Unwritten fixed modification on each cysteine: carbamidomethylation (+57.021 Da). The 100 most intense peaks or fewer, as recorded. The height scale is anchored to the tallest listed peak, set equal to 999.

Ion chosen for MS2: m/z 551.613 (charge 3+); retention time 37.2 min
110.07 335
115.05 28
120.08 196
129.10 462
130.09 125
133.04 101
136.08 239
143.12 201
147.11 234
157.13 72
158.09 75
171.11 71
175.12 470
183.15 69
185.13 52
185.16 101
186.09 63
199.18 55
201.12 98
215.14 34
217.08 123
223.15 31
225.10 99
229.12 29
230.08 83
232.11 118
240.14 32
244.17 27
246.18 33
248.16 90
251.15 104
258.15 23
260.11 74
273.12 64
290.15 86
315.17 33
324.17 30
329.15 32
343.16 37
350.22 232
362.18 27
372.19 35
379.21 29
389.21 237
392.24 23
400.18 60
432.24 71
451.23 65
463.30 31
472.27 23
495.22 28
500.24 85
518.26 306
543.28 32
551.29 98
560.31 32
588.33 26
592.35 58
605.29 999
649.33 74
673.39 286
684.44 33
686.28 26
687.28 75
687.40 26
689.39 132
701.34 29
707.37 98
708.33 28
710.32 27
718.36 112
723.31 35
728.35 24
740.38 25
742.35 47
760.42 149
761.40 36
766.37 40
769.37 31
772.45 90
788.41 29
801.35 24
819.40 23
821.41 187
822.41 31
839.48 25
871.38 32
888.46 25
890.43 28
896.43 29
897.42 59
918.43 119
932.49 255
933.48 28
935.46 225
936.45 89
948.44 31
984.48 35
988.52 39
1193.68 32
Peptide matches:
#1 VLHLEDNNLSEVDR [99%]
Mods: none; Monoisotopic mass: 1651.8166 Da; Explained intensity: 47%; Cleavages seen: 11 of 13; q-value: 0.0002; Protein match: Leucine-rich repeat-containing protein 70 (LOC107963996, A0A7M7IRS5); Residues: 315-328; Precursor neutral mass: 1651.817 Da
Annotation: imm(H) 110.07, y1-NH3 158.09, y1 175.12, a2 185.16, int(LS) 201.12, int(SE) 217.08, int(LH-CO) 223.15, int(EV) 229.12, int(DN) 230.08, int(LH) 251.15, y2-NH3 273.12, y2 290.15, int(NLS) 315.17, b3 350.22, y3-NH3 372.19, y3 389.21, b4 463.30, int(HLED) 495.22, y4-H2O 500.24, y4 518.26, b5 592.35, y5 605.29, y6-NH3 701.34, b6 707.37, y6 718.36, b7 821.41, b7 M+1 822.41, b8-NH3 918.43, b8 935.46

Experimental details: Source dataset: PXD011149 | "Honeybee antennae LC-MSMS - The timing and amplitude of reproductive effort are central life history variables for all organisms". Material from Apis mellifera was analysed. The proteins underwent trypsin digestion. Note that the instrument was Q Exactive.